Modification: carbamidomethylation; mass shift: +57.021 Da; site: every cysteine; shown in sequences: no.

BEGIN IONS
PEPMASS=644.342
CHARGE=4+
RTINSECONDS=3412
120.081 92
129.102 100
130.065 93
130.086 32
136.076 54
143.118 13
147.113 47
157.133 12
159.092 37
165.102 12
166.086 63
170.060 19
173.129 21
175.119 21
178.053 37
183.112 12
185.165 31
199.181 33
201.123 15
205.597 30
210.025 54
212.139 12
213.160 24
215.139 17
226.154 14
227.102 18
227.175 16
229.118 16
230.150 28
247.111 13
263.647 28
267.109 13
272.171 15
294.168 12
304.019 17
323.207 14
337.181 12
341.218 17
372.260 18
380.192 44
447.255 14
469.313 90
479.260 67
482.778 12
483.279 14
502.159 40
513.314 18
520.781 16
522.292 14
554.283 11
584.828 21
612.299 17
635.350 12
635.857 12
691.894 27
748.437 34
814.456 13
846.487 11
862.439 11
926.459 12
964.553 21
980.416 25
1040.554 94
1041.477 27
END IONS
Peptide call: EHLVPCEDVLLTKPEGIMQIPR
ID confidence: very high
Calculated monoisotopic mass: 2573.3346 Da; Intensity explained: 26%; Bond coverage: 13 of 21; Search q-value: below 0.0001; Observed mass: 2573.339 Da; Residues whose order the peaks leave open: E1-H2, P5-D8, P14-E15, G16-M18, Q19-I20
Assigned peaks: {"y1": 175.119, "b2": 267.109, "y2": 272.171, "b3": 380.192, "b4": 479.260, "PCED internal": 502.159, "y4": 513.314, "y9(2+)": 520.781, "y10(2+)": 584.828, "y11(2+)": 635.350, "y11(2+) M+1": 635.857, "y12(2+)": 691.894, "y13(2+)": 748.437, "y7": 814.456, "b8": 980.416, "y9": 1040.554}

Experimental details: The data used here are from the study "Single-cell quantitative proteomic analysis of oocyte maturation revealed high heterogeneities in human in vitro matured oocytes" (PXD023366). The sample material stems from Homo sapiens. Recorded for this sample: material: oocyte (single cell); time: metaphase II; treatment: in vitro maturation. The sample was digested using trypsin. Recorded with HCD fragmentation (instrument: Q Exactive HF).